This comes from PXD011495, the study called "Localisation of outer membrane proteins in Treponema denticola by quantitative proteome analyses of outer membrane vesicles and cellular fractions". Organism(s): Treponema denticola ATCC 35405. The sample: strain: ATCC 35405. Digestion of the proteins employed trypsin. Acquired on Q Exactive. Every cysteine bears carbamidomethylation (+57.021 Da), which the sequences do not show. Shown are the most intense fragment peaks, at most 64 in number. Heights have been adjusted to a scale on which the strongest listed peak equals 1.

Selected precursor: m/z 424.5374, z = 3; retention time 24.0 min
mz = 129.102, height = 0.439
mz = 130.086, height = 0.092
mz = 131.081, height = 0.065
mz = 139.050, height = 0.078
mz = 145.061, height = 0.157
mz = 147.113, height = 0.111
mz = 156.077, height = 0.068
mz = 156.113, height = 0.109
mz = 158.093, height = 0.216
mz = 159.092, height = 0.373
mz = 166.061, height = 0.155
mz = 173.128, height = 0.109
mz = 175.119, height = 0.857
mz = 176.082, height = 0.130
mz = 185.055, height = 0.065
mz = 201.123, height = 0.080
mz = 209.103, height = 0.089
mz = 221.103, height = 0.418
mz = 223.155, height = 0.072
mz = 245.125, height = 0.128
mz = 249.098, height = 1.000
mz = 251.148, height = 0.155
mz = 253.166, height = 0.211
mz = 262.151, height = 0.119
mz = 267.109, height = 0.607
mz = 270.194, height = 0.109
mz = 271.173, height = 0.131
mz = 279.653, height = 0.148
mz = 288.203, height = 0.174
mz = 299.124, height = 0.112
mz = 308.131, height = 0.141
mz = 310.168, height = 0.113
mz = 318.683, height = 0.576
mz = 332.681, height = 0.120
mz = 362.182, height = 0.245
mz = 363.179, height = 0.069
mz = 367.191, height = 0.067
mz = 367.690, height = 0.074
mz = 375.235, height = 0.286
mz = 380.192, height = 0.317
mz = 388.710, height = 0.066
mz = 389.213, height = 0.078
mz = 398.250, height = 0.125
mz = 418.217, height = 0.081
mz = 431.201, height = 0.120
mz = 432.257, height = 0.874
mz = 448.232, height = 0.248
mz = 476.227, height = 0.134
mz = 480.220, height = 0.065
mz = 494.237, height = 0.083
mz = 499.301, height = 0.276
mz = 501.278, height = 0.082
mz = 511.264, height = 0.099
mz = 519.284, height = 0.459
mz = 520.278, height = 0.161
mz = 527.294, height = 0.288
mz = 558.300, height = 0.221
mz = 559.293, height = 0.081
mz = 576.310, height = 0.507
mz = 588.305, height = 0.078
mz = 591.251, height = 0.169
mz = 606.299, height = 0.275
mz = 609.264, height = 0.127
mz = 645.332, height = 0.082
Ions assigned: 175.119 y1; 288.203 y2; 375.235 y3; 432.257 y4; 519.284 y5; 576.310 y6; 267.109 b2; 380.192 b3; 494.237 b4; 609.264 b5; 158.093 y1-NH3; 271.173 y2-NH3; 501.278 y5-H2O; 558.300 y6-H2O; 279.653 y6-H2O++; 645.332 y7-H2O; 249.098 b2-H2O; 362.182 b3-H2O; 476.227 b4-H2O; 591.251 b5-H2O; 145.061 internal SG; 173.128 internal SL-CO; 201.123 internal SL; 223.155 internal HL-CO; 251.148 internal HL; 480.220 internal HLND
Call: EHLNDSGSGSLR
Match probability: 99%
Monoisotopic mass: 1270.5902 Da; Error: +0.1 ppm; Source protein: Conserved domain protein (TDE_2737, Q73J39); Protein's organism: Treponema denticola; Observed mass: 1270.590 Da; Residues whose order the peaks leave open: E1-H2
Further peaks fit a co-eluting peptide: LRQEHSAWSR [z=3] - 262.151 y2; 270.194 b2; 398.250 b3; 448.232 y3; 527.294 b4; 606.299 y5